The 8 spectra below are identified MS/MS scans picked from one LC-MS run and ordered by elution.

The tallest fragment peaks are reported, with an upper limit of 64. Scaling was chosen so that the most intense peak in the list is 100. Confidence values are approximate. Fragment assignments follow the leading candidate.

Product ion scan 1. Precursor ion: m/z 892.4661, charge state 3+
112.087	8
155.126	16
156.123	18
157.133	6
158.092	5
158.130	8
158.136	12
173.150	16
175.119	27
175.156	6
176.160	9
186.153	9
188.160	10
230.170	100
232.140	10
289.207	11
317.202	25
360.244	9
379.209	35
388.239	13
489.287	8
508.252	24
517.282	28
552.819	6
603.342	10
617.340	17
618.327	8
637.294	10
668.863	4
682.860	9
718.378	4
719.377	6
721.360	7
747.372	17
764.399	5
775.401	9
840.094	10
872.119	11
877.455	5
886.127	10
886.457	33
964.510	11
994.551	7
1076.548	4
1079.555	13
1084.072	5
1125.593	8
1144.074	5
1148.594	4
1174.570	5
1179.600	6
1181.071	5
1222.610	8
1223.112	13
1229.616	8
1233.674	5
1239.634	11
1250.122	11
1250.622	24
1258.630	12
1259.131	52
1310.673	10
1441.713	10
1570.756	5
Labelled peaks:
- 175.12: y1+
- 232.14: y2+
- 379.21: y3+
- 508.25: y4+
- 637.29: y5+
- 994.55: y6+
- 1125.59: y7+
- 1239.63: y8+
- 1310.67: y9+
- 1441.71: y10+
- 721.36: y10++
- 1570.76: y11+
- 964.51: y12++
- 1079.56: y14++
- 1144.07: y15++
- 1179.60: y16++
- 317.20: b1+
- 388.24: b2+
- 517.28: b3+
- 618.33: b4+
- 747.37: b5+
- 552.82: b6++
- 1233.67: b7+
- 617.34: b7++
- 682.86: b8++
- 718.38: b9++
- 775.40: b10++
- 1084.07: b13++
- 1148.59: b14++
- 158.09: y1-NH3+
- 1222.61: y8-NH3+
- 289.21: a1+
- 360.24: a2+
- 489.29: a3+
- 719.38: a5+
- 886.13: parent-H2O+++
- 886.46: parent-NH3+++
- 112.09: R-NH3 immonium
- 230.17: intact tag
Ranked matches: {"(tmt)-SAETEK(tmt)EMANMK(tmt)EEFGR via the M+1 peak": "very high, 99%"}
Bonds covered: 16 of 16; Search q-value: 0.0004; Order not fixed by the main ion series: none

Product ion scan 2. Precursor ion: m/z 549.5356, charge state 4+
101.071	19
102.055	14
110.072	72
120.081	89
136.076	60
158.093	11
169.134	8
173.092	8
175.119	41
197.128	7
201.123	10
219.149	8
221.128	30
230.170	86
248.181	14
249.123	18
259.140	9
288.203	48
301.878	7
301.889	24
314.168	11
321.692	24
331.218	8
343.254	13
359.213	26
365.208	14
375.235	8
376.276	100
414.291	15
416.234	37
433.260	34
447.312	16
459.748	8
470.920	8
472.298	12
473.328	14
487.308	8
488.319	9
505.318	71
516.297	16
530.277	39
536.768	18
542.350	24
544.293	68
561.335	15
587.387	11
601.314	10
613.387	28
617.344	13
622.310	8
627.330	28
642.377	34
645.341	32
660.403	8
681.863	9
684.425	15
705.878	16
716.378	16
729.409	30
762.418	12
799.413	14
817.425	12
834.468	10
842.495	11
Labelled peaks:
- 376.28: y1+
- 505.32: y2+
- 642.38: y3+
- 321.69: y3++
- 729.41: y4+
- 365.21: y4++
- 842.50: y5+
- 359.21: b1+
- 416.23: b2+
- 544.29: b3+
- 645.34: b4+
- 716.38: b5+
- 817.43: b6+
- 487.31: y2-H2O+
- 627.33: b4-H2O+
- 799.41: b6-H2O+
- 331.22: a1+
- 516.30: a3+
- 617.34: a4+
- 173.09: int. TA
- 201.12: int. LS
- 221.13: int. TF-CO
- 249.12: int. TF
- 101.07: Q immonium
- 102.06: E immonium
- 110.07: H immonium
- 120.08: F immonium
- 230.17: intact tag
Ranked matches: {"(tmt)-EGQTATFVC(cam)ELSHEK(tmt) via the M+1 peak": "very high, 99%"}
Bonds covered: 11 of 14; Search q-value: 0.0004; Order not fixed by the main ion series: F7-E10

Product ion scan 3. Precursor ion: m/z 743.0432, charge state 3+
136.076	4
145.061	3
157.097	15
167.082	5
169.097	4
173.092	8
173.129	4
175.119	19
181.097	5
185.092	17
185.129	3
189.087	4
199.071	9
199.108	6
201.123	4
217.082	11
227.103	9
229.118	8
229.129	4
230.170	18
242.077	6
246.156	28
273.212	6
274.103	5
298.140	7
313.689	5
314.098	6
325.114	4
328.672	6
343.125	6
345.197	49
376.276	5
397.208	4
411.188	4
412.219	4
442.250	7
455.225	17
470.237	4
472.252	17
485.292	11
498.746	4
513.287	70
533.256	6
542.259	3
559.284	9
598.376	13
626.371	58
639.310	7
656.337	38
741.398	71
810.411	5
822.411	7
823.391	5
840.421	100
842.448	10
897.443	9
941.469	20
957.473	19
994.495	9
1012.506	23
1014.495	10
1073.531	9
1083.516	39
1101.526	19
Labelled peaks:
- 175.12: y1+
- 246.16: y2+
- 472.25: y4+
- 559.28: y5+
- 656.34: y6+
- 328.67: y6++
- 840.42: y8+
- 941.47: y9+
- 1012.51: y10+
- 345.20: b1+
- 442.25: b2+
- 513.29: b3+
- 626.37: b4+
- 741.40: b5+
- 842.45: b6+
- 957.47: b7+
- 1014.50: b8+
- 1101.53: b9+
- 229.13: y2-NH3+
- 455.23: y4-NH3+
- 542.26: y5-NH3+
- 639.31: y6-NH3+
- 822.41: y8-H2O+
- 823.39: y8-NH3+
- 994.50: y10-H2O+
- 1083.52: b9-H2O+
- 485.29: a3+
- 598.38: a4+
- 1073.53: a9+
- 145.06: int. GS
- 157.10: int. PS-CO
- 167.08: int. PS-H2O
- 169.10: int. PA
- 173.09: int. AT
- 173.13: int. SL-CO
- 181.10: int. TP-H2O
- 185.09: int. PS
- 185.13: int. AL
- 189.09: int. DT-CO
- 199.07: int. DT-H2O
- 199.11: int. TP
- 201.12: int. SL
- 217.08: int. DT
- 227.10: int. PE
- 229.12: int. LD
- 274.10: int. TN(deam)G
- 298.14: int. PEA
- 397.21: int. PALD
- 411.19: int. PSPE
- 230.17: intact tag
Ranked matches: {"(tmt)-DPALDTN(deam)GSLATPSPSPEAR via the M+1 peak": "high, 90%"}
Bonds covered: 17 of 19; Order not fixed by the main ion series: P13-S14, P17-E18

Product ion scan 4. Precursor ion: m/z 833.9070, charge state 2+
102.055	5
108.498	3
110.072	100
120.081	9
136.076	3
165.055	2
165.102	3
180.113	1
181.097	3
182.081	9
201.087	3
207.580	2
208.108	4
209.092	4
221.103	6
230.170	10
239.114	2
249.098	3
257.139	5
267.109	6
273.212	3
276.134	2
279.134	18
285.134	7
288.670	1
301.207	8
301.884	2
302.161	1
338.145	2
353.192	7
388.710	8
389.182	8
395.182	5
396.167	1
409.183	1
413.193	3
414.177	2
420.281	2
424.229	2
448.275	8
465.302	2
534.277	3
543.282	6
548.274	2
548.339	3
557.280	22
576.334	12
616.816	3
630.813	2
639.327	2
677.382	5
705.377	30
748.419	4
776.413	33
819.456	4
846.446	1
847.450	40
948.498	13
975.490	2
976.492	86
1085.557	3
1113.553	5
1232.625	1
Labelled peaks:
- 182.08: y1+
- 279.13: y2+
- 301.21: b1+
- 448.28: b2+
- 576.33: b3+
- 705.38: b4+
- 776.41: b5+
- 847.45: b6+
- 976.49: b7+
- 1113.55: b8+
- 557.28: b8++
- 630.81: b9++
- 389.18: y3-H2O+
- 548.27: b8-H2O++
- 273.21: a1+
- 420.28: a2+
- 548.34: a3+
- 677.38: a4+
- 748.42: a5+
- 819.46: a6+
- 948.50: a7+
- 1085.56: a8+
- 201.09: int. EA
- 239.11: int. EH-CO
- 249.10: int. EH-H2O
- 257.14: int. HF-CO
- 267.11: int. EH
- 276.13: int. FQ
- 285.13: int. HF
- 338.15: int. AEH
- 396.17: int. EHF-H2O
- 409.18: int. AAEH
- 413.19: int. HFQ
- 414.18: int. EHF
- 102.06: E immonium
- 110.07: H immonium
- 120.08: F immonium
- 136.08: Y immonium
- 230.17: intact tag
Ranked matches: {"(tmt)-AFQEAAEHFQPY": "very high, 99%"}
Bonds covered: 11 of 11; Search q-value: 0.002; Order not fixed by the main ion series: none

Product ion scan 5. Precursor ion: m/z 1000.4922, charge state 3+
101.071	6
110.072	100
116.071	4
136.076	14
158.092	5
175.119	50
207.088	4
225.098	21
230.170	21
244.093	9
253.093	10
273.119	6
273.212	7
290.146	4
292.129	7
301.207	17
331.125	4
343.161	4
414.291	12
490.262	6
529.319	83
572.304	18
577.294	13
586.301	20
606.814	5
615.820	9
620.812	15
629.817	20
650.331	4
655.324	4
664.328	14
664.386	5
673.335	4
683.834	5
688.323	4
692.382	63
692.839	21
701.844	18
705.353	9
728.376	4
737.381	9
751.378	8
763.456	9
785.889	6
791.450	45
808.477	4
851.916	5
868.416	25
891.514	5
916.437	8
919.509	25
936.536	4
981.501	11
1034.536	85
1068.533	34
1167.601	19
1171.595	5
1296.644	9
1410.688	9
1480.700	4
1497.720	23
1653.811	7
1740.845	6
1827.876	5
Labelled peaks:
- 175.12: y1+
- 290.15: y2+
- 490.26: y4+
- 577.29: y5+
- 705.35: y6+
- 868.42: y7+
- 981.50: y8+
- 1068.53: y9+
- 1167.60: y10+
- 1296.64: y11+
- 1410.69: y12+
- 1497.72: y13+
- 1653.81: y15+
- 1740.85: y16+
- 1827.88: y17+
- 301.21: b1+
- 414.29: b2+
- 529.32: b3+
- 692.38: b4+
- 791.45: b5+
- 919.51: b6+
- 1034.54: b7+
- 1171.60: b8+
- 586.30: b8++
- 629.82: b9++
- 673.34: b10++
- 701.84: b11++
- 751.38: b12++
- 851.92: b14++
- 916.44: b15++
- 158.09: y1-NH3+
- 273.12: y2-NH3+
- 688.32: y6-NH3+
- 1480.70: y13-NH3+
- 620.81: b9-H2O++
- 664.33: b10-H2O++
- 692.84: b11-H2O++
- 785.89: b13-H2O++
- 273.21: a1+
- 664.39: a4+
- 763.46: a5+
- 891.51: a6+
- 207.09: int. HS-H2O
- 225.10: int. HS
- 244.09: int. QD
- 253.09: int. DH
- 292.13: int. YQ
- 331.13: int. SNE
- 343.16: int. VQD
- 101.07: Q immonium
- 110.07: H immonium
- 136.08: Y immonium
- 230.17: intact tag
Ranked matches: {"(tmt)-ALDYVQDHSSGVSNEVSIYQSSIDR via the M+1 peak": "very high, 99%"}
Bonds covered: 23 of 24; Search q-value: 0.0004; Order not fixed by the main ion series: S22-I23

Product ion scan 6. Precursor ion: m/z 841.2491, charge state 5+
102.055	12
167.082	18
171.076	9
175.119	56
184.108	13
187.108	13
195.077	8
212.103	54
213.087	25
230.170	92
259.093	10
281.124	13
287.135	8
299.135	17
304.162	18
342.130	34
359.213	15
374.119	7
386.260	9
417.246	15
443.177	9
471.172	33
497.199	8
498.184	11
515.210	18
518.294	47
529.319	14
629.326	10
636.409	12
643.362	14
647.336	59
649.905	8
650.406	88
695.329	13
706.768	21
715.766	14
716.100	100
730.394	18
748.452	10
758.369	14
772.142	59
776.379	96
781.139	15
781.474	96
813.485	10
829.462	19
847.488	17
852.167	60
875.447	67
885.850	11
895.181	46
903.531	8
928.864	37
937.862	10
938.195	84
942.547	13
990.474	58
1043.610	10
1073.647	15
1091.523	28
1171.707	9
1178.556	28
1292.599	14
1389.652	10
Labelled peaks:
- 175.12: y1+
- 304.16: y2+
- 417.25: y3+
- 518.29: y4+
- 647.34: y5+
- 776.38: y6+
- 875.45: y7+
- 990.47: y8+
- 1091.52: y9+
- 1178.56: y10+
- 1292.60: y11+
- 1389.65: y12+
- 695.33: y12++
- 359.21: b1+
- 529.32: b3+
- 643.36: b4+
- 730.39: b5+
- 829.46: b6+
- 942.55: b7+
- 650.41: b8++
- 813.49: b11++
- 1073.65: b13++
- 716.10: b13+++
- 748.45: b14+++
- 1171.71: b15++
- 781.47: b15+++
- 852.17: b17+++
- 895.18: b18+++
- 938.20: b19+++
- 287.14: y2-NH3+
- 629.33: y5-H2O+
- 758.37: y6-H2O+
- 184.11: int. PN-CO
- 187.11: int. SV
- 212.10: int. PN
- 213.09: int. PD
- 259.09: int. EE
- 281.12: int. PNS-H2O
- 299.14: int. PNS
- 342.13: int. PDE
- 374.12: int. DEE
- 471.17: int. PDEE
- 515.21: int. PNSTD
- 847.49: int. PTQYK(tmt)
- 102.06: E immonium
- 230.17: intact tag
Ranked matches: {"(tmt)-EGLNSVIK(tmt)PTQYK(tmt)PVPDEEPNSTDVEETLER via the M+1 peak": "very high, 99%"}
Bonds covered: 25 of 30; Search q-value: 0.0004; Order not fixed by the main ion series: G2-L3, P9-Q11, Y12-K13, P16-D17

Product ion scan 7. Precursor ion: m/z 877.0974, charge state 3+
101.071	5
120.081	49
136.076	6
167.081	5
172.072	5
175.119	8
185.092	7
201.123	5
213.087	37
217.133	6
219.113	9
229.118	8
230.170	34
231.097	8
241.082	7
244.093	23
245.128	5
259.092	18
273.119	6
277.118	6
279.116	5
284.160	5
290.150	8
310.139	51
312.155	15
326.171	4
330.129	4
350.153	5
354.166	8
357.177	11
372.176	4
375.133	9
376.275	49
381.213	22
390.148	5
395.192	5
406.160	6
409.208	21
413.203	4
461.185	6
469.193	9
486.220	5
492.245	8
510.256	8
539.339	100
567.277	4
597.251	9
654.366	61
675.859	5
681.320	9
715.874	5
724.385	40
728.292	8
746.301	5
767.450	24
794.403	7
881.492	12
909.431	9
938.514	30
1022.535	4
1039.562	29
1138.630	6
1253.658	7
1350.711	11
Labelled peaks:
- 376.28: y1+
- 539.34: y2+
- 654.37: y3+
- 767.45: y4+
- 881.49: y5+
- 938.51: y6+
- 1039.56: y7+
- 1138.63: y8+
- 1253.66: y9+
- 1350.71: y10+
- 675.86: y10++
- 724.39: y11++
- 259.09: b2+
- 372.18: b3+
- 746.30: b6+
- 1022.54: y7-NH3+
- 715.87: y11-NH3++
- 241.08: b2-H2O+
- 354.17: b3-H2O+
- 469.19: b4-H2O+
- 597.25: b5-H2O+
- 728.29: b6-H2O+
- 231.10: a2+
- 172.07: int. GN
- 185.09: int. PD-CO
- 201.12: int. VT
- 213.09: int. PD
- 217.13: int. FP-CO
- 219.11: int. FA
- 229.12: int. ID
- 244.09: int. DQ
- 245.13: int. FP
- 273.12: int. TGN
- 279.12: int. MF
- 290.15: int. FAA
- 310.14: int. PPD
- 312.16: int. PDV
- 350.15: int. MFA
- 357.18: int. IDQ
- 375.13: int. DQM
- 409.21: int. PPDV
- 413.20: int. PDVT
- 486.22: int. EIDQ
- 510.26: int. PPDVT
- 567.28: int. PPDVTG
- 101.07: Q immonium
- 120.08: F immonium
- 136.08: Y immonium
- 230.17: intact tag
Ranked matches: {"EEIDQMFAAFPPDVTGNLDYK(tmt)": "very high, 99%"}
Bonds covered: 14 of 20; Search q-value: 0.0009; Order not fixed by the main ion series: D4-M6, F7-F10

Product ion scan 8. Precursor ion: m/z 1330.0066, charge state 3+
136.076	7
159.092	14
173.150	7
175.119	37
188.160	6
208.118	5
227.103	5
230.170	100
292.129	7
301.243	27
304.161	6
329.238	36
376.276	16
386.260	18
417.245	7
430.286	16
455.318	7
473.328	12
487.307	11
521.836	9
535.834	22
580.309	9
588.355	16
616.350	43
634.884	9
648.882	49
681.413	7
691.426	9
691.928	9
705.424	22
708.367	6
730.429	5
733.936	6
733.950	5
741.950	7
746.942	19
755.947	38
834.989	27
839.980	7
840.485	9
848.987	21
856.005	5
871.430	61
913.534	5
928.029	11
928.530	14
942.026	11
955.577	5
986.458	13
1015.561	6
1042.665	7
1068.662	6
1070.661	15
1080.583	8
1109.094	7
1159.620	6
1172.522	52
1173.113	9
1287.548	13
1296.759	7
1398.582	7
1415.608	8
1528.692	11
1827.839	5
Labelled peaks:
- 175.12: y1+
- 304.16: y2+
- 417.25: y3+
- 580.31: y4+
- 708.37: y5+
- 871.43: y6+
- 986.46: y7+
- 1172.52: y9+
- 1287.55: y10+
- 1415.61: y11+
- 1528.69: y12+
- 1827.84: y15+
- 329.24: b1+
- 430.29: b2+
- 487.31: b3+
- 616.35: b4+
- 1070.66: b6+
- 535.83: b6++
- 1296.76: b8+
- 648.88: b8++
- 705.42: b9++
- 755.95: b10++
- 848.99: b11++
- 942.03: b12++
- 1015.56: b13++
- 1173.11: b16++
- 1398.58: y11-NH3+
- 746.94: b10-H2O++
- 839.98: b11-H2O++
- 301.24: a1+
- 588.36: a4+
- 1042.67: a6+
- 227.10: int. EP
- 292.13: int. YQ
- 455.32: int. PK(tmt)
- 681.41: int. EPK(tmt)P
- 136.08: Y immonium
- 159.09: W immonium
- 230.17: intact tag
- 840.49: b11-H2O++ 13C
Ranked matches: {"(tmt)-VTGEPK(tmt)PEITWWFEGEILQDGEDYQYIER via the M+2 peak": "very high, 99%"}
Bonds covered: 24 of 28; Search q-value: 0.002; Order not fixed by the main ion series: P5-K6, P7-E8, G15-E16, G21-E22

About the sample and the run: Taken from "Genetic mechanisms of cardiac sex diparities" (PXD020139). The sample derives from Mus musculus. Experimental condition: material: heart; mixed conditions: sexes and strains or genotypes in one TMT set; fraction: 3. For digestion, trypsin was used. Run on Q Exactive HF, fragmented with HCD.